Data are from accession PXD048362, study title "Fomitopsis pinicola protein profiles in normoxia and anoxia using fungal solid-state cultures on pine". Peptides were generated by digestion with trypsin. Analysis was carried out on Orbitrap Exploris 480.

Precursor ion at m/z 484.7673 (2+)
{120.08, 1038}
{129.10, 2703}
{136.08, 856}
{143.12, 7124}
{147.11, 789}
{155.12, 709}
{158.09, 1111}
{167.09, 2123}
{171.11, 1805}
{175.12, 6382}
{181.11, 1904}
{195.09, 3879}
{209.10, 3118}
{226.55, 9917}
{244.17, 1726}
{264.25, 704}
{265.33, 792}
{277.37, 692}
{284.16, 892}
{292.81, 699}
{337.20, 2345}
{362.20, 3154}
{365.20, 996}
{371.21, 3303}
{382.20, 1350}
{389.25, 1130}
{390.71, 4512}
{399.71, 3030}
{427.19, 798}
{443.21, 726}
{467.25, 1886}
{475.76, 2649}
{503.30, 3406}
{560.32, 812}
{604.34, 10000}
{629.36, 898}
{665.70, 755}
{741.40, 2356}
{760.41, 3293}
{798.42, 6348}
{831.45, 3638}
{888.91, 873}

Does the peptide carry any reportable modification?
Negative.

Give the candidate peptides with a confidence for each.
GLGHTNTLR - firm

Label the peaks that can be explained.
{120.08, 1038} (?)
{129.10, 2703} (?)
{136.08, 856} (?)
{143.12, 7124} (a2)
{147.11, 789} (?)
{155.12, 709} (?)
{158.09, 1111} (y1-NH3)
{167.09, 2123} (internal GH-CO)
{171.11, 1805} (b2)
{175.12, 6382} (y1)
{181.11, 1904} (?)
{195.09, 3879} (internal GH)
{209.10, 3118} (?)
{226.55, 9917} (?)
{244.17, 1726} (?)
{264.25, 704} (?)
{265.33, 792} (?)
{277.37, 692} (?)
{284.16, 892} (?)
{292.81, 699} (?)
{337.20, 2345} (a4)
{362.20, 3154} (y6-H2O^2+)
{365.20, 996} (b4)
{371.21, 3303} (y6^2+)
{382.20, 1350} (?)
{389.25, 1130} (y3)
{390.71, 4512} (y7-H2O^2+)
{399.71, 3030} (y7^2+)
{427.19, 798} (?)
{443.21, 726} (?)
{467.25, 1886} (?)
{475.76, 2649} (precursor-H2O^2+)
{503.30, 3406} (y4)
{560.32, 812} (?)
{604.34, 10000} (y5)
{629.36, 898} (?)
{665.70, 755} (?)
{741.40, 2356} (y6)
{760.41, 3293} (?)
{798.42, 6348} (y7)
{831.45, 3638} (?)
{888.91, 873} (?)

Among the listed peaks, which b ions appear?
b2 and b4.